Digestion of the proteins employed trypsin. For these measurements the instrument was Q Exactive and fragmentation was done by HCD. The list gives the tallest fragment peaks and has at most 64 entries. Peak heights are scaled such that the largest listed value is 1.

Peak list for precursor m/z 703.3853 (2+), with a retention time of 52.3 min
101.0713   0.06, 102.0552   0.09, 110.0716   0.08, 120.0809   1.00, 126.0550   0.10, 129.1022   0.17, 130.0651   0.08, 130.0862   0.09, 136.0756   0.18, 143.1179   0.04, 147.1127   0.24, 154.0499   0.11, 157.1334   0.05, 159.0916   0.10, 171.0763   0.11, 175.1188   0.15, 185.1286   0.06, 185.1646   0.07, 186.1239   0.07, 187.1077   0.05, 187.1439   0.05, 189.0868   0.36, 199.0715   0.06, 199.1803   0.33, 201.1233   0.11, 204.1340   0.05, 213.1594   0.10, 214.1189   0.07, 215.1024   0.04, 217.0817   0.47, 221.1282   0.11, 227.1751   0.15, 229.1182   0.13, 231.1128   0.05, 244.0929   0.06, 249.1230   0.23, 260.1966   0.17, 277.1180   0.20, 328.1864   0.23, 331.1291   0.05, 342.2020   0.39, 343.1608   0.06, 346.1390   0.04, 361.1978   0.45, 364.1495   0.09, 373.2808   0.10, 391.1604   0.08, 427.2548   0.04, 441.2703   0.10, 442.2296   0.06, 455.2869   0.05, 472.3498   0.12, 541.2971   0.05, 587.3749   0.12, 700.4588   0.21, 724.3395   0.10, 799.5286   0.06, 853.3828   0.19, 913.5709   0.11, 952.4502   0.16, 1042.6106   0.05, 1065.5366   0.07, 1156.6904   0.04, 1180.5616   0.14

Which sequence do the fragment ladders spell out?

The precursor at m/z 703.3853, charge 2+, has a neutral mass of 1404.756 Da.

y series, read from the C-terminus, starting from water plus a proton (19.018):
y1 147.1127: +128.0949 = K
y2 260.1966: +113.0839 = L/I
y3 373.2808: +113.0842 = L/I
y4 472.3498: +99.0690 = V
y5 587.3749: +115.0251 = D
y6 700.4588: +113.0839 = L/I
y7 799.5286: +99.0698 = V
y8 913.5709: +114.0423 = N
y9 1042.6106: +129.0397 = E
Interval from the last y ion to the full peptide (MH+): 363.15 = a gap that this step does not resolve

The b ions, taken from the N-terminus, build up from a proton (1.007):
b2 217.0817: +216.0744 = possibly D + T, or E + S (order not shown)
b3 364.1495: +147.0678 = F

Together the steps give {216.0744}FENVLDVLLK, with each open stretch written as its mass. Mass does not tell L from I, so L stands for either.

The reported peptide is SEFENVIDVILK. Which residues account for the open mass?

SE weighs 216.075, for the gap of 216.0744.
The whole peptide comes to 1404.750 Da, against 1404.756 measured.

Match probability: 99%
Ion assignments:
102.0552,immonium E
120.0809,immonium F
129.1022,y1-H2O
130.0862,y1-NH3
147.1127,y1
189.0868,a2
199.0715,b2-H2O
217.0817,b2
260.1966,y2
328.1864,int VID
343.1608,int ENV
346.1390,b3-H2O
364.1495,b3
373.2808,y3
391.1604,int FEN
427.2548,int VIDV
441.2703,int IDVI
442.2296,int NVID
472.3498,y4
587.3749,y5
700.4588,y6
799.5286,y7
913.5709,y8
1042.6106,y9